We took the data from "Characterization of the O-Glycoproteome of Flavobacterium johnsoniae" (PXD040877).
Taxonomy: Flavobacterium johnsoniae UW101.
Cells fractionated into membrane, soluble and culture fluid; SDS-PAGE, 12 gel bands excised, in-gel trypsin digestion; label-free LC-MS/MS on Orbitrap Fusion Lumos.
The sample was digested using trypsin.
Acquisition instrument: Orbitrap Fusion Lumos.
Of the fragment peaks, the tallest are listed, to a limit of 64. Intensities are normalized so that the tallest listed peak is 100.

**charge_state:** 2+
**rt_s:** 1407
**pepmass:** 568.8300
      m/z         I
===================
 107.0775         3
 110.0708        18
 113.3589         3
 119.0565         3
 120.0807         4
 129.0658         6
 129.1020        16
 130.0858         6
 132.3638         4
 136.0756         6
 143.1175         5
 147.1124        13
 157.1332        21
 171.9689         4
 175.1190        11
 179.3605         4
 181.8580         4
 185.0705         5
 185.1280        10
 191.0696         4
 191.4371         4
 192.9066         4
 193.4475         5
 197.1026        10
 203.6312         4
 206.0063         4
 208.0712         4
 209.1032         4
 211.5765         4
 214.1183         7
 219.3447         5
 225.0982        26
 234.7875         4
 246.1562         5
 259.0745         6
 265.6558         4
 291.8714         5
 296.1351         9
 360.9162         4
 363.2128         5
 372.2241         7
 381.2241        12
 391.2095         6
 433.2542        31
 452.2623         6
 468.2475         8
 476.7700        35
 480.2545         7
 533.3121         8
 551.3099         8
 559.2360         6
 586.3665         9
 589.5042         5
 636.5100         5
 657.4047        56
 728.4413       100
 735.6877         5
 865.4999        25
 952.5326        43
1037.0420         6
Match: AISHAANILAR - 99%
Chemical formula: C49H85N17O14; Calculated mass: 1135.6462 Da; Share of listed intensity explained: 66%; Cleavages seen: 8 of 10; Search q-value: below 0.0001; Precursor neutral mass: 1135.645 Da; Order not fixed by the main ion series: N7-L9
Labelled peaks:
y1	175.1190
y2	246.1562
y5	586.3665
y6	657.4047
y7	728.4413
y8	865.4999
y8^2+	433.2542
y9	952.5326
y9^2+	476.7700
y10^2+	533.3121
b2	185.1280
b5	480.2545
b4-18	391.2095
a2	157.1332
a5	452.2623
int(SH-28)	197.1026
int(HA)	209.1032
int(SH)	225.0982
int(SHA)	296.1351
imm H	110.0708